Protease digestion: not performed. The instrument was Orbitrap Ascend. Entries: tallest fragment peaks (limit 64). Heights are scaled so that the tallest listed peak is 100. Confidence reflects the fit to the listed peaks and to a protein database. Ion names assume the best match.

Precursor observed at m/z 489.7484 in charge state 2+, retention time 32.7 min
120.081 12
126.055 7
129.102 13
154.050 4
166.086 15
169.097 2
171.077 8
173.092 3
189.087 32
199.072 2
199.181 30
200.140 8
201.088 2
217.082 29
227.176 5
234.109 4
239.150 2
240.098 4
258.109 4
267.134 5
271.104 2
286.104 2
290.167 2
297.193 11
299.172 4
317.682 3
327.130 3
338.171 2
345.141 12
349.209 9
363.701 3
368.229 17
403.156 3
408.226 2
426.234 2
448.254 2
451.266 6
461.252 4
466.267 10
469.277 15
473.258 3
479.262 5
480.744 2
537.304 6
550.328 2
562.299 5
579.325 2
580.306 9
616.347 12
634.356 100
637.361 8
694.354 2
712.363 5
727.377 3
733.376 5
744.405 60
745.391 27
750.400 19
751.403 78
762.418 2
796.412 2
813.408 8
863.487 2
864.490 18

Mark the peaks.
y1 166.086; y2 267.134; y3 338.171; y4 466.267; y5 537.304; y6 634.356; y6^2+ 317.682; y7 762.418; b2 217.082; b3 345.141; b7 712.363; b8 813.408; y4-H2O 448.254; y6-H2O 616.347; y7-H2O 744.405; y7-NH3 745.391; b2-H2O 199.072; b3-H2O 327.130; b7-H2O 694.354; a2 189.087; prec-H2O^2+ 480.744; int(PA) 169.097; int(AT) 173.092; int(AK) 200.140; int(EQ-H2O) 240.098; int(EQ) 258.109; int(PAK) 297.193; int(PAKA) 368.229; int(PAKAT) 469.277; F immonium 120.081

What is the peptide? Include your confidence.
{"SEQPAKATF": "confident"}

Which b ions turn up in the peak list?
b2, b3, b7 and b8.

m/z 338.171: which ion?
Ion: y3. m/z: 338.171. Corresponds to the last 3 residues (ATF), charge 1+.

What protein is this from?
Nuclear pore complex protein Nup153 (NUP153, P49790), residues 1163 to 1171.

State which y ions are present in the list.
y1, y2, y3, y4, y5, y6 and y7.